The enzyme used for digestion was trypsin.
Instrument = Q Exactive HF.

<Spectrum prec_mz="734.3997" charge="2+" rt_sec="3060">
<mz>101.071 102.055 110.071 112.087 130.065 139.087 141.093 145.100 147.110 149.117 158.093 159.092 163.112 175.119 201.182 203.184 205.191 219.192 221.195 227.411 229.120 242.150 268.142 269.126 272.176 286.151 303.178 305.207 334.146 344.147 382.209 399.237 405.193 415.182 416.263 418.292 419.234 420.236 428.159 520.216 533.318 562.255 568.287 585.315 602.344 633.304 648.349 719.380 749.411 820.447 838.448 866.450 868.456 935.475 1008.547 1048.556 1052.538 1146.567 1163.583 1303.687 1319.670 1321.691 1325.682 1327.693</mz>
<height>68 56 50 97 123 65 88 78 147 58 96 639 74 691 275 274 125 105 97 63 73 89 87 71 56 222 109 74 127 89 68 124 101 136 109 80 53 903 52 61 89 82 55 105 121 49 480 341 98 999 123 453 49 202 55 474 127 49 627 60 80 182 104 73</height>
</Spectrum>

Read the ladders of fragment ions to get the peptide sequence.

Charge 2+ and m/z 734.3997 put the neutral mass of the precursor at 1466.785 Da.

y series (read from the C-terminus; start 19.018, water plus a proton):
y1 175.119: +156.101 = R
y2 303.178: +128.059 = Q
y3 416.263: +113.085 = L/I
y4 602.344: +186.081 = W
y5 749.411: +147.067 = F
y6 820.447: +71.036 = A
y7 935.475: +115.028 = D
y8 1048.556: +113.081 = L/I
From the end of the y ladder to the whole peptide (MH+): 419.24 = D with the terminal +304.21

Stepping through the b ions from the N-terminus, beginning from a proton (1.007):
b1 420.236: +419.229 = D with the terminal +304.21
b2 533.318: +113.082 = L/I
b3 648.349: +115.031 = D
b4 719.380: +71.031 = A
b5 866.450: +147.070 = F
b6 1052.538: +186.088 = W
Subtract the last b ion from the whole peptide (MH+, less water): 397.24 = a stretch of undetermined residues

The matched peptide reads (itraq8)-DIDAFWLQR and has a calculated mass of 1466.782 Da. The ladders do not distinguish L from I.

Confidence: secure
Fragment annotation: 101.071 -> Imm-Q, 112.087 -> Imm-R-NH3, 158.093 -> y(1)-NH3, 159.092 -> Imm-W, 175.119 -> y(1), 229.120 -> int. ID, 242.150 -> int. LQ, 286.151 -> y(2)-NH3, 303.178 -> y(2), 399.237 -> y(3)-NH3, 405.193 -> int. AFW, 416.263 -> y(3), 420.236 -> b(1), 520.216 -> int. DAFW, 533.318 -> b(2), 585.315 -> y(4)-NH3, 602.344 -> y(4), 648.349 -> b(3), 719.380 -> b(4), 749.411 -> y(5), 820.447 -> y(6), 866.450 -> b(5), 935.475 -> y(7), 1048.556 -> y(8), 1052.538 -> b(6)